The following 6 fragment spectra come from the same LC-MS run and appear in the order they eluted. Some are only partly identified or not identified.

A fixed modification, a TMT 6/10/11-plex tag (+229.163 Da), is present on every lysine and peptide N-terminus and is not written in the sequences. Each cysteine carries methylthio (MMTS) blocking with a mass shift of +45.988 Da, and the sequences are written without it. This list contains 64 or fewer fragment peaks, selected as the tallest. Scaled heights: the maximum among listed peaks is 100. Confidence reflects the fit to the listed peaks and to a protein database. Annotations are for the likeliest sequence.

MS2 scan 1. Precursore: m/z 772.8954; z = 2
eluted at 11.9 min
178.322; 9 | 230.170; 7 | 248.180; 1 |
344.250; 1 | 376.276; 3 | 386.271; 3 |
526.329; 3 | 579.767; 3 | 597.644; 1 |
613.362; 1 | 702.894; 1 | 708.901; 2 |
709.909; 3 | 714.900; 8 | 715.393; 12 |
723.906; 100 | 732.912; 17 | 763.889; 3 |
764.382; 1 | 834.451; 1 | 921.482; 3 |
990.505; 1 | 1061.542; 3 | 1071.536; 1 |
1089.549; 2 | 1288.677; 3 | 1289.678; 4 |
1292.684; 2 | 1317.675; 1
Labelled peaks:
230.170	intact tag
376.276	y1
386.271	b1
526.329	b3-H3PO4
613.362	b4-H3PO4
723.906	parent-H3PO4^2
763.889	parent-H2O^2
764.382	parent-NH3^2
834.451	y6
921.482	y7
990.505	y8-H3PO4
1061.542	y9-H3PO4
1071.536	b9-H3PO4
Candidate: RAS(ph)SGGSQEK (0.95)
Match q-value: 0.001

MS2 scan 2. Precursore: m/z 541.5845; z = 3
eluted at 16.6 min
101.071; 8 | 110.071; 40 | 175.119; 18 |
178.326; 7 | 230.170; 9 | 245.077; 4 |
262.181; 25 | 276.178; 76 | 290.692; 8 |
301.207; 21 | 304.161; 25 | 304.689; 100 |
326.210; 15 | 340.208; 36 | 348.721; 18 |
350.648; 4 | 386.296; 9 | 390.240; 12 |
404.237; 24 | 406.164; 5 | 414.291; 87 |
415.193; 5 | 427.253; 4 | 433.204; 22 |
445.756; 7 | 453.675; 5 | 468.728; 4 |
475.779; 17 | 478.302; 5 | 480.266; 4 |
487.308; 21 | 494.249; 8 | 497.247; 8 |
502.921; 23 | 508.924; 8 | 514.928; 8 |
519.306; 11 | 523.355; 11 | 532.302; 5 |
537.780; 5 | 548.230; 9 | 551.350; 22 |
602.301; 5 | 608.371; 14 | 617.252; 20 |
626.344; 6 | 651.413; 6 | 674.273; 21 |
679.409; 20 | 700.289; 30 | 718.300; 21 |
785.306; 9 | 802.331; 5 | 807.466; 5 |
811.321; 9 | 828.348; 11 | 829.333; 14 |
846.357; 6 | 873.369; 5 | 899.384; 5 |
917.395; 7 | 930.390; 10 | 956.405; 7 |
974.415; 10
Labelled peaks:
101.071	imm. Q
110.071	imm. H
175.119	y1
230.170	intact tag
245.077	internal-DE
276.178	b3^2
301.207	b1
304.161	y2
304.689	b4^2
340.208	b5^2
386.296	a2
404.237	b6^2
414.291	b2
415.193	y3-H2O
433.204	y3
445.756	b7-H2O^2
508.924	parent-H3PO4^3
523.355	a3
548.230	y4
551.350	b3
608.371	b4
617.252	y5-H3PO4
651.413	a5
679.409	b5
718.300	y6-H3PO4
807.466	b6
846.357	y7-H3PO4
917.395	y8-H3PO4
974.415	y9-H3PO4
Candidate: ALHGAQTS(ph)DEER (0.80) / ALHGAQT(ph)SDEER (0.15)

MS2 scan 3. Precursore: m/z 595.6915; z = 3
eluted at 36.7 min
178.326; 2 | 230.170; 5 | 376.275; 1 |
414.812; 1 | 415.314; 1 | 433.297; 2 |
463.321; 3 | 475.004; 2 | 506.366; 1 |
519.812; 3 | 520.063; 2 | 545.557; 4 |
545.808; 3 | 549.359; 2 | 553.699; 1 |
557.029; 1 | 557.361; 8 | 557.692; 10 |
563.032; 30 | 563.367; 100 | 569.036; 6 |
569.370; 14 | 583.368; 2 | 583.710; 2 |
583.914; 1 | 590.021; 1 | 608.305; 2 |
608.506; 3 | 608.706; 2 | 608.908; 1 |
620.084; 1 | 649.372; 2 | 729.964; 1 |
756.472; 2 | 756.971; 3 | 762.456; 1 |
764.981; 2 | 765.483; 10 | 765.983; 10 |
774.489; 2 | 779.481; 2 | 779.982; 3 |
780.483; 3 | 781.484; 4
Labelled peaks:
230.170	intact tag
376.275	y1
433.297	y2
463.321	b4-H3PO4^2
563.032	parent-H3PO4^3
590.021	parent-NH3^3
649.372	y4
762.456	y5
Candidate: RKLS(ph)LSEGK (0.99)
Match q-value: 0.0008

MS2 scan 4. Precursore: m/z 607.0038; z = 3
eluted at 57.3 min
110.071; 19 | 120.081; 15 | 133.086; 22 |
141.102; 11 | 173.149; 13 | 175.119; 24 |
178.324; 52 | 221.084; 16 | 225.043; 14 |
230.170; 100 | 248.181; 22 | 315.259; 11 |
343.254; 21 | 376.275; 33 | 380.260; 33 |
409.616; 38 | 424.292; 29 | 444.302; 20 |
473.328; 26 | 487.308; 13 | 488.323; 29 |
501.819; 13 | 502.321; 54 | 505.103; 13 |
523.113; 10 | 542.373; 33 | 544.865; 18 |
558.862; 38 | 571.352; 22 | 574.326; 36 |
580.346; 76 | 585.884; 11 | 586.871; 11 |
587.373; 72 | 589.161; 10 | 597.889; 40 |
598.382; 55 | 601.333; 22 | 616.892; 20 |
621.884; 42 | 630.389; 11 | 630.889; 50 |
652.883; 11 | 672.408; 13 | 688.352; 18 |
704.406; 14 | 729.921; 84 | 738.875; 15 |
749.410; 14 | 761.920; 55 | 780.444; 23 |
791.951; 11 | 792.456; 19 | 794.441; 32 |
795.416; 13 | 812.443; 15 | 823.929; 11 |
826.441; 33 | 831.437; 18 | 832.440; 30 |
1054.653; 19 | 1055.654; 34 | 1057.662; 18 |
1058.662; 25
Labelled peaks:
120.081	imm. F
175.119	y1
230.170	intact tag
315.259	a1
343.254	b1
444.302	b2
571.352	b6^2
688.352	y8^2
738.875	y9^2
749.410	b8^2
Candidate: LTPNKEY(ph)IFR (0.90)
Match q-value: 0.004

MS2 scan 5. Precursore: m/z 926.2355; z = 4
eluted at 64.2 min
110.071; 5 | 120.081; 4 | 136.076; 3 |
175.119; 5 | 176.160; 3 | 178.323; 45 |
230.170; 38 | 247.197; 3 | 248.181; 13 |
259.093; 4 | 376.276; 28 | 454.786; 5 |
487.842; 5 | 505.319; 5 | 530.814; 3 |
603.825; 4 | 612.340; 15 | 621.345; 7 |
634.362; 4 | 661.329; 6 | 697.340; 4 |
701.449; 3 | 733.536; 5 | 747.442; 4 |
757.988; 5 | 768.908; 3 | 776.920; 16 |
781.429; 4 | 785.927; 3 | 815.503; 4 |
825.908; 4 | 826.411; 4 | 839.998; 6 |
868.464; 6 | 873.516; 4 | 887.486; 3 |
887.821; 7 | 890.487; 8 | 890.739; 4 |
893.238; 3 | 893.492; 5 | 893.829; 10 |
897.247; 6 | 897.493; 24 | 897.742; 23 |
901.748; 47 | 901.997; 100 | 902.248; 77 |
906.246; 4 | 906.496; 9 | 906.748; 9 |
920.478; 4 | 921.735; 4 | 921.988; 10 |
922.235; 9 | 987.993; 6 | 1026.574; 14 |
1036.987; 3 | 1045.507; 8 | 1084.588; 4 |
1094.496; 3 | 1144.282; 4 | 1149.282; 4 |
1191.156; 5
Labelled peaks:
136.076	imm. Y
230.170	intact tag
376.276	y1
454.786	b6-H3PO4^2
487.842	y4^2
612.340	b9-H3PO4^2
661.329	b9^2
701.449	y8^2
733.536	y2
757.988	y9^2
776.920	b12-H3PO4^2
815.503	y10^2
825.908	b12^2
826.411	b12^2 M+1
901.748	parent-H3PO4^4
901.997	parent-H3PO4^4 M+1
902.248	parent-H3PO4^4 M+2
921.735	parent-H2O^4
921.988	parent-NH3^4
922.235	parent-NH3^4 M+1
987.993	b16-H3PO4^2
1026.574	y14^2
1036.987	b16^2
1045.507	b17-H3PO4^2
1094.496	b17^2
1191.156	y17^2
Candidate: LRPSRS(ph)AEDLTDGSYDDILNAEQLKK (0.55) / LRPS(ph)RSAEDLTDGSYDDILNAEQLKK (0.35)

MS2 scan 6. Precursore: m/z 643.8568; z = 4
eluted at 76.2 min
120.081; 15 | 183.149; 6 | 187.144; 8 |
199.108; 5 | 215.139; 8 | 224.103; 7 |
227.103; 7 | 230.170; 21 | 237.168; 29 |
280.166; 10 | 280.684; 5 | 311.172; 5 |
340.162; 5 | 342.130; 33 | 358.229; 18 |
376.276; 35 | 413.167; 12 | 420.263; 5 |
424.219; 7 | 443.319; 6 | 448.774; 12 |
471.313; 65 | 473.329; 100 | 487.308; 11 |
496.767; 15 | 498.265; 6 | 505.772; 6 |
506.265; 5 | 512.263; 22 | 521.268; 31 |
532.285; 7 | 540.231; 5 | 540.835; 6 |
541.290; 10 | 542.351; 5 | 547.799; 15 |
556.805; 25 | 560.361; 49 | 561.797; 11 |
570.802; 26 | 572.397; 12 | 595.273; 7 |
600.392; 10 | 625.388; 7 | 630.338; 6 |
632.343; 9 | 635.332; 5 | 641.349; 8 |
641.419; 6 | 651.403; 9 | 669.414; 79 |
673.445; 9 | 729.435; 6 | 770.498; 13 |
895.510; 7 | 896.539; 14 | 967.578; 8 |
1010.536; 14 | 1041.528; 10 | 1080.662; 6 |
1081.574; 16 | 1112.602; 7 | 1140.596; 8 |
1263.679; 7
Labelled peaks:
187.144	internal-TI-CO
199.108	internal-PT
215.139	internal-TI
227.103	internal-PE
230.170	intact tag
237.168	y2^2
280.684	y3^2
342.130	internal-PED
358.229	b1
376.276	y1
413.167	internal-PEDA
420.263	y6-H3PO4^2
443.319	a2
448.774	y7-H3PO4^2
471.313	b2
473.329	y2
540.231	internal-PTPED
540.835	y9-H3PO4^2
542.351	y3-H2O
560.361	y3
641.419	a4
651.403	b4-H2O
669.414	b4
673.445	y4
770.498	y5
895.510	b6
896.539	y7-H3PO4
967.578	y8-H3PO4
1010.536	b7
1080.662	y9-H3PO4
1081.574	b8
1263.679	b10-H2O
Candidate: QIPTPEDAVTILAGS(ph)PLSPK (0.99)
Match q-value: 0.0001

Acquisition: Sample source (organism): Mus musculus. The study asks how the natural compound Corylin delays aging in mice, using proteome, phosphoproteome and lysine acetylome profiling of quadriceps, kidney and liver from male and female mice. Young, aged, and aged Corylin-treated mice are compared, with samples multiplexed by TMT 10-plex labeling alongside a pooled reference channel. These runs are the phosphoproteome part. Sample details: strain: C57BL/6J; material: quadriceps muscle; extract: TiO2 phosphopeptide enrichment (acetyl-lysine flow-through); sex: male; mixed groups: young, aged, aged + Corylin, pooled reference. The proteins had been digested by trypsin. The instrument in this experiment was Orbitrap Fusion Lumos.